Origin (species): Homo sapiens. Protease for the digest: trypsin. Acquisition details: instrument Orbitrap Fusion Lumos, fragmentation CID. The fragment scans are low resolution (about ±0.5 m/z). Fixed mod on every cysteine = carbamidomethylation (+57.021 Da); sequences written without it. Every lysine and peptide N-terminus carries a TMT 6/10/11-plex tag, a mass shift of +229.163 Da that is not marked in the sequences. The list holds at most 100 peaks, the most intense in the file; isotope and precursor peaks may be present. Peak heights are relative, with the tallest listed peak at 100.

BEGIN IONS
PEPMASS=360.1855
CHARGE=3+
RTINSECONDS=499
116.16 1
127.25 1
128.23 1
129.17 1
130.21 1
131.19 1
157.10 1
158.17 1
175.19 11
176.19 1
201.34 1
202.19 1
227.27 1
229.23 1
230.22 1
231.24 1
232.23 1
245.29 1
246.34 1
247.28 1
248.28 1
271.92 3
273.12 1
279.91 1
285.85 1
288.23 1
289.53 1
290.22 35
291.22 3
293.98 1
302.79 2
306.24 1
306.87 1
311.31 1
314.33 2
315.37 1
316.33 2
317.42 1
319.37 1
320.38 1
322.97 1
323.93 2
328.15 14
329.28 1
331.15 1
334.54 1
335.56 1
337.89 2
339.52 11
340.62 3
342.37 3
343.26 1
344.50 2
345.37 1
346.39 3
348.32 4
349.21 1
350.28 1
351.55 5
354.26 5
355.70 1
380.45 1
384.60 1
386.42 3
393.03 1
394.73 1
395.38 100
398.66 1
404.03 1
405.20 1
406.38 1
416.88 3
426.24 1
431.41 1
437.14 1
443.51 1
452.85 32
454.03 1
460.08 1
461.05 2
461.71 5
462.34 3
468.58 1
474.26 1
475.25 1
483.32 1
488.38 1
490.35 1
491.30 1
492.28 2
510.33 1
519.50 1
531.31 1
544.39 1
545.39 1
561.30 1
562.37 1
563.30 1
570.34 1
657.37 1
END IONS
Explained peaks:
y1	175.19
y2	290.22
b1	386.42
b5++	337.89
b6++	395.38
b7++	452.85
parent-H2O+++	354.26
Putative peptide: RGGSSDDR (prob. 99%)
Modified residues: only the fixed ones; Theoretical neutral mass: 1077.5366 Da; Explained intensity: 60%; Organism: Homo sapiens; Stretches of unproven order: G2-S5